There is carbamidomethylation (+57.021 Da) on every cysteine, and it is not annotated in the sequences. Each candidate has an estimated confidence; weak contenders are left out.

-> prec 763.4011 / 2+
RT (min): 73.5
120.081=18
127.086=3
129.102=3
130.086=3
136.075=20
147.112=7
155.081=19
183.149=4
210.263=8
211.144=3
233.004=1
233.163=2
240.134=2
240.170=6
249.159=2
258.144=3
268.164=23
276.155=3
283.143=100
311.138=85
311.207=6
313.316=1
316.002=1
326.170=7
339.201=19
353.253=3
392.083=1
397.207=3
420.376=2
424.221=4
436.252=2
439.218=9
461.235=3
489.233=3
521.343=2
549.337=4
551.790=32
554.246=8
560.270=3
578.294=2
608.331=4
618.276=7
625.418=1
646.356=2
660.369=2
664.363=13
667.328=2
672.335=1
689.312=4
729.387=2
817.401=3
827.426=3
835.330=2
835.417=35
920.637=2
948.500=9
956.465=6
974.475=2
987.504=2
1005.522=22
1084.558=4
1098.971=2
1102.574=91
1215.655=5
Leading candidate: FYLPGIAPIDYEK - 99%
Theoretical neutral mass: 1524.7864 Da
Precursor error: +0.8 ppm
Share of listed intensity explained: 87%
Fragment assignments: 120.081 Imm-F | 127.086 internal PG-CO | 129.102 y1-H2O | 130.086 y1-NH3 | 136.075 Imm-Y | 147.112 y1 | 155.081 internal PG | 183.149 internal LP-CO | 211.144 internal LP | 258.144 y2-H2O | 268.164 internal LPG | 276.155 y2 | 283.143 a2 | 311.138 b2 | 326.170 internal PID | 339.201 internal PGIA | 397.207 internal APID | 424.221 b3 | 436.252 internal PGIAP | 439.218 y3 | 489.233 internal PIDY | 549.337 internal PGIAPI | 551.790 y10 2+ | 554.246 y4 | 578.294 b5 | 608.331 y11 2+ | 618.276 internal PIDYE | 667.328 y5 | 817.401 y7-H2O | 835.417 y7 | 948.500 y8 | 987.504 y9-H2O | 1005.522 y9 | 1084.558 y10-H2O | 1102.574 y10 | 1215.655 y11

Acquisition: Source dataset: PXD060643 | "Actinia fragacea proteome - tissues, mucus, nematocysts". This sample is of Actinia fragacea origin. The sample: material: nematocysts; extract: SDT buffer protein extract, trypsin digest. The proteins underwent trypsin digestion. Instrument | Q Exactive HF.